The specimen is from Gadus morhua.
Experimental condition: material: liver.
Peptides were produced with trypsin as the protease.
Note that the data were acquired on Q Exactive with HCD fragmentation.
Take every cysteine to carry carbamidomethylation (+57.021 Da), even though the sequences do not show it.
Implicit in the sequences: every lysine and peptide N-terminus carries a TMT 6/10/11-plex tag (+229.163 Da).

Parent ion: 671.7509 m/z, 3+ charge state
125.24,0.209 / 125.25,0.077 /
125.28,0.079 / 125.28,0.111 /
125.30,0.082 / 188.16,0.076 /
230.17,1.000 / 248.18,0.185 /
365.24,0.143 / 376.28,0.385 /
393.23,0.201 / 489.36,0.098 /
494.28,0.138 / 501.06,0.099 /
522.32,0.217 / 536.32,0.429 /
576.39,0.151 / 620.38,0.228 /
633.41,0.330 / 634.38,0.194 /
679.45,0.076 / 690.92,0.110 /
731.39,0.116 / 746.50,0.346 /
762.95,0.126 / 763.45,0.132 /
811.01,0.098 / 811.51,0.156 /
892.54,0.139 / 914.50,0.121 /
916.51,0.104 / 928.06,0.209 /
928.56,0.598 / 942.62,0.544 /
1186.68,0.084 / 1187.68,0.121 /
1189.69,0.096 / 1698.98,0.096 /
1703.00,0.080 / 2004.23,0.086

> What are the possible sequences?
YTYGKPVLGSIK (prob. 99%)

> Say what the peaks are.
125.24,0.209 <?> / 125.25,0.077 <?> /
125.28,0.079 <?> / 125.28,0.111 <?> /
125.30,0.082 <?> / 188.16,0.076 <?> /
230.17,1.000 <cleaved tag> / 248.18,0.185 <?> /
365.24,0.143 <a_1> / 376.28,0.385 <y_1> /
393.23,0.201 <b_1> / 489.36,0.098 <y_2> /
494.28,0.138 <b_2> / 501.06,0.099 <?> /
522.32,0.217 <?> / 536.32,0.429 <b_5++> /
576.39,0.151 <y_3> / 620.38,0.228 <?> /
633.41,0.330 <y_4> / 634.38,0.194 <b_7++> /
679.45,0.076 <?> / 690.92,0.110 <b_8++> /
731.39,0.116 <?> / 746.50,0.346 <y_5> /
762.95,0.126 <b_10++> / 763.45,0.132 <b_10++ M+1> /
811.01,0.098 <y_11++> / 811.51,0.156 <y_11++ M+1> /
892.54,0.139 <?> / 914.50,0.121 <?> /
916.51,0.104 <?> / 928.06,0.209 <?> /
928.56,0.598 <?> / 942.62,0.544 <y_7> /
1186.68,0.084 <?> / 1187.68,0.121 <?> /
1189.69,0.096 <?> / 1698.98,0.096 <?> /
1703.00,0.080 <?> / 2004.23,0.086 <?>

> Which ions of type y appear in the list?
y1, y2, y3, y4, y5, y7 and y11.